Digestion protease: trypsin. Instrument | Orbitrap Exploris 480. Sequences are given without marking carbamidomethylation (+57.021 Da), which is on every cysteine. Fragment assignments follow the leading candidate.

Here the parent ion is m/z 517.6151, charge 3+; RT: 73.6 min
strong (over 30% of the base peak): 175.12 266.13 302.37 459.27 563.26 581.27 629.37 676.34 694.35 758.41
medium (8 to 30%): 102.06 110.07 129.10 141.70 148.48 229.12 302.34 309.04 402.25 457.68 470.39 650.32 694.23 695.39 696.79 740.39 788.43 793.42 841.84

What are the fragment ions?
459.27: y4
629.37: y6
758.41: y7
694.35: b6
676.34: b6-H2O
581.27: b5
563.26: b5-H2O
175.12: y1
266.13: b2
793.42: b7
102.06: imm(E)
110.07: imm(H)
402.25: y3
229.12: internal VE

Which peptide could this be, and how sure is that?
HQVDTIVEGIGLNR
How sure: 99%

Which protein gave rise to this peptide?
Putative mitochondrial cysteine synthase (MCY1, P53206), residues 284 to 297.

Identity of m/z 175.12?
Peak at m/z 175.12, assigned y1: the last residue (R), charge 1+.

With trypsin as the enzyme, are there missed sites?
None present.

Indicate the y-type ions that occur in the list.
y1, y3, y4, y6 and y7.